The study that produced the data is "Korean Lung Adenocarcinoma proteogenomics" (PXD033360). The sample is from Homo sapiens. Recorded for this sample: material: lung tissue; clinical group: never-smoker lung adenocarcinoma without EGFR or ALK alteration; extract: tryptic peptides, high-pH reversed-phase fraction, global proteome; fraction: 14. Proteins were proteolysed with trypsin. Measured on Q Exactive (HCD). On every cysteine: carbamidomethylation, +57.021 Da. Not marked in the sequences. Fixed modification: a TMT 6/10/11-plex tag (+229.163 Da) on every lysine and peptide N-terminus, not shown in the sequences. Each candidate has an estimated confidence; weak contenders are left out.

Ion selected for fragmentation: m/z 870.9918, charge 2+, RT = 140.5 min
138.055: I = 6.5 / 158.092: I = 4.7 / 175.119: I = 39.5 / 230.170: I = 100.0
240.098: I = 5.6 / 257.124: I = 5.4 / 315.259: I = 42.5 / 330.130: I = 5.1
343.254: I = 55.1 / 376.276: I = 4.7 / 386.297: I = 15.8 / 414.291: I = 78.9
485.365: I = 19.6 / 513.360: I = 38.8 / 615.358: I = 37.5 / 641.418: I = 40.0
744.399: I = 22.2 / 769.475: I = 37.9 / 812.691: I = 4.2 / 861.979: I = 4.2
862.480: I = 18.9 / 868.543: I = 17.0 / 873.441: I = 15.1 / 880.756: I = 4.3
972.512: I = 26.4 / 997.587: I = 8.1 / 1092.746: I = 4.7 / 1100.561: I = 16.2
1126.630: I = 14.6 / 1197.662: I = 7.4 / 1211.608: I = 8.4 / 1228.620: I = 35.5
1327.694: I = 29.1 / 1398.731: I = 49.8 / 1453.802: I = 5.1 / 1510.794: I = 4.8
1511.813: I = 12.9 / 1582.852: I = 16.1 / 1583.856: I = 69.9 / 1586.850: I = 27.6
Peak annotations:
158.092,y1-NH3
175.119,y1
230.170,whole tag
257.124,int(QQ)
315.259,a1
330.130,int(EEA)
343.254,b1
386.297,a2
414.291,b2
485.365,a3
513.360,b3
615.358,y5
641.418,b4
744.399,y6
769.475,b5
861.979,precursor-H2O(2+)
862.480,precursor-NH3(2+)
868.543,b6
873.441,y7
972.512,y8
997.587,b7
1100.561,y9
1126.630,b8
1197.662,b9
1211.608,y10-NH3
1228.620,y10
1327.694,y11
1398.731,y12
Candidate: LAVQQVEEAQQLR
Probability correct: 0.99
Mods: only the fixed ones
Elemental formula: C72[13C]4H130N21[15N]O24
Precursor error: -2.4 ppm
Intensity explained: 83%
Bonds covered: 10 of 12
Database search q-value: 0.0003
Source protein: Golgi integral membrane protein 4 (GOLIM4, O00461)
Protein positions: 416-428
Organism: Homo sapiens
Measured neutral mass: 1739.969 Da